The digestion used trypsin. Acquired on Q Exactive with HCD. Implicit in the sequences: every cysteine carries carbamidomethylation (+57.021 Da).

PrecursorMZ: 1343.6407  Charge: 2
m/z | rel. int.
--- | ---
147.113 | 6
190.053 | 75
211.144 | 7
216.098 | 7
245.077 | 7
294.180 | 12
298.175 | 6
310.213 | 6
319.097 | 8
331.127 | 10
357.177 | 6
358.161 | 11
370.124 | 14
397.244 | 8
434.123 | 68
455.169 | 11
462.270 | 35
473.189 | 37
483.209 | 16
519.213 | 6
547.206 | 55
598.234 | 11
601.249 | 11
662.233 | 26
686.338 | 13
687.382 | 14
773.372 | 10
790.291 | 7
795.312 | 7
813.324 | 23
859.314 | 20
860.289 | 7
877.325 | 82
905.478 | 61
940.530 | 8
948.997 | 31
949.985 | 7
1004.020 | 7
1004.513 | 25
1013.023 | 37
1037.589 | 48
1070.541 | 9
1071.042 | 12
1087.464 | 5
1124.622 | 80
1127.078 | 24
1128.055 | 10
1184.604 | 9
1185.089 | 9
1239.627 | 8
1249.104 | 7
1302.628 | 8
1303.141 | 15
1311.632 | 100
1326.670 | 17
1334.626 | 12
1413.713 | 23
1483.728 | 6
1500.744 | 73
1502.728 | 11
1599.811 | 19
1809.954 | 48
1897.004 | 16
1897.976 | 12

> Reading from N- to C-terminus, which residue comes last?
That is lysine (K).

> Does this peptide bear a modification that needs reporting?
Yes, it has acetylation on the N-terminus and oxidation on M1.

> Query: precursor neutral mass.
Subtract 1.00728 from the m/z and multiply the result by 2: 2685.267 Da.

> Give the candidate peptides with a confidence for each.
(ac)-M(ox)EDLDQSPLVSSSDSPPRPQPAFK
P(correct): 0.99

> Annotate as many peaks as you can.
* 147.113 = y1
* 294.180 = y2
* 462.270 = y4
* 687.382 = y6
* 940.530 = y8
* 1037.589 = y9
* 1124.622 = y10
* 1326.670 = y12
* 1413.713 = y13
* 1500.744 = y14
* 1599.811 = y15
* 1809.954 = y17
* 905.478 = y17++
* 948.997 = y18++
* 1013.023 = y19++
* 1070.541 = y20++
* 1127.078 = y21++
* 1249.104 = y23++
* 190.053 = b1
* 319.097 = b2
* 434.123 = b3
* 547.206 = b4
* 662.233 = b5
* 790.291 = b6
* 877.325 = b7
* 1087.464 = b9
* 1483.728 = y14-NH3
* 1004.020 = y19-H2O++
* 1004.513 = y19-NH3++
* 370.124 = b3-CH4SO
* 483.209 = b4-CH4SO
* 598.234 = b5-CH4SO
* 813.324 = b7-CH4SO
* 859.314 = b7-H2O
* 519.213 = a4
* 1311.632 = prec-CH4SO++
* 1334.626 = prec-H2O++
* 211.144 = internal PL
* 216.098 = internal QS
* 245.077 = internal ED
* 298.175 = internal SPL
* 310.213 = internal PLV
* 331.127 = internal DQS
* 357.177 = internal LDQ
* 358.161 = internal EDL
* 397.244 = internal SPLV
* 473.189 = internal EDLD
* 1071.042 = y20++ 13C

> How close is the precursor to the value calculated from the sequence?
The calculated m/z equals 1343.6369; accordingly, the error equals +2.8 ppm.

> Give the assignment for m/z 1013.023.
At m/z 1013.023: y19++, corresponding to the last 19 residues (QSPLVSSSDSPPRPQPAFK), charge 2+.